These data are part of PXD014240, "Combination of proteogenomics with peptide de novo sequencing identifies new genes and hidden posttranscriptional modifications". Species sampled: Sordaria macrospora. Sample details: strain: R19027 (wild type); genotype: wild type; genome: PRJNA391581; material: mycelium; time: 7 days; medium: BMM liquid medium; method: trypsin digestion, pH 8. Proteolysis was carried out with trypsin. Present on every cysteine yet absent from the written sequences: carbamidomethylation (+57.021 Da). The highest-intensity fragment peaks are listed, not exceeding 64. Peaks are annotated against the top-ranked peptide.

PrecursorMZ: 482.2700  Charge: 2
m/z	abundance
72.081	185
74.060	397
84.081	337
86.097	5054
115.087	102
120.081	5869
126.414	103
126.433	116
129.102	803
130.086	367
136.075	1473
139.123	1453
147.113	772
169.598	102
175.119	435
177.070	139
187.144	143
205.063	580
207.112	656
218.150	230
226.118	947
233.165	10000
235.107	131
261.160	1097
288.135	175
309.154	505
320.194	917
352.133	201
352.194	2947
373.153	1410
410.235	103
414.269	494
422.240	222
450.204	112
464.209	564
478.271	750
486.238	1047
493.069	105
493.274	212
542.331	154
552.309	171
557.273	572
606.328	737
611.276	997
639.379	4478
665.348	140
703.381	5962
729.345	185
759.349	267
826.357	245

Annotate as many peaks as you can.
233.165 (a2) | 703.381 (y6) | 120.081 (imm. F) | 86.097 (imm. L/I) | 639.379 (y6-CH4SO) | 352.194 (y6++) | 373.153 (int PQM[+15.9949]) | 261.160 (b2) | 486.238 (int IPQM[+15.9949]) | 226.118 (int PQ) | 320.194 (y6-CH4SO++) | 129.102 (y1-H2O) | 147.113 (y1) | 478.271 (y4) | 606.328 (y5) | 557.273 (int PQM[+15.9949]IA) | 414.269 (y4-CH4SO) | 130.086 (y1-NH3) | 84.081 (imm. K-NH3) | 218.150 (y2) | 542.331 (y5-CH4SO)

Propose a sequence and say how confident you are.
FIPQM[+15.9949]IAK
Probability: 0.98
Alternatives: none

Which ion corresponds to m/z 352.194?
That's y6++ at m/z 352.194, in other words the last 6 residues (PQMIAK), charge 2+.